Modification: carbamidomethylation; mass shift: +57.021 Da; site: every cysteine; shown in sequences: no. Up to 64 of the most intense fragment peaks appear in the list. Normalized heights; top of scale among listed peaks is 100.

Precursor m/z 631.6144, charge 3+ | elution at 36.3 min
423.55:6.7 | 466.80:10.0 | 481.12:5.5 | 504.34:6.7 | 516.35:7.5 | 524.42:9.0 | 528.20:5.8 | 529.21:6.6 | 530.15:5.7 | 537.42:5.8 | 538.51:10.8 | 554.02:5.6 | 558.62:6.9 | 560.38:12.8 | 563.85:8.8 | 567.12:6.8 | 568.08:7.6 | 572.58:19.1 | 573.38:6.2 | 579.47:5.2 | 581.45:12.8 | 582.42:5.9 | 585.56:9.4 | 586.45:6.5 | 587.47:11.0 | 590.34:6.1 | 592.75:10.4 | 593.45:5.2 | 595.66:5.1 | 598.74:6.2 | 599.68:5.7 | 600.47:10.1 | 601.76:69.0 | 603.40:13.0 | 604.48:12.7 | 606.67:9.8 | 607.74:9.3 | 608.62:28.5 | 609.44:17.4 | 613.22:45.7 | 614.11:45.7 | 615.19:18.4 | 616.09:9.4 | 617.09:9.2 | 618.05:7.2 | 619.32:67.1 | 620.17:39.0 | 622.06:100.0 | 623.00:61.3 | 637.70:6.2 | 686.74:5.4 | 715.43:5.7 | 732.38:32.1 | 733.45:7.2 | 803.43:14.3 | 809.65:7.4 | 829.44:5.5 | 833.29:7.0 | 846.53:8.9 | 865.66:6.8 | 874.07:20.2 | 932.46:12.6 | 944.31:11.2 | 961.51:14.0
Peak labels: {"b8^2": 466.80, "y4": 504.34, "b4": 516.35, "b9^2": 524.42, "y10^2 or b10^2": 581.45, "b5": 603.40, "y5": 619.32, "b6 or y6": 732.38, "b7": 803.43, "y7-17": 829.44, "y7": 846.53, "b15^2": 874.07, "b8": 932.46, "y8": 961.51}
Proposed sequence: [Formyl]-KETESEAEDNLDDLEK (weak); alternatively KET[Formyl]ESEAEDNLDDLEK (very weak); alternatively KETES[Formyl]EAEDNLDDLEK (very weak)
These differ only in where the modification sits.
Source protein: Serine/arginine repetitive matrix protein 1 (SRRM1, Q8IYB3)
Position in protein: 870-885
Taxon: Homo sapiens

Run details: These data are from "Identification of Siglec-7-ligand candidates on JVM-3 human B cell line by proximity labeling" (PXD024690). The sample analysed here came from Homo sapiens. Digested with trypsin. The instrument was LTQ Orbitrap Elite, and the fragmentation method was CID. The fragment scans are low resolution (about ±0.5 m/z).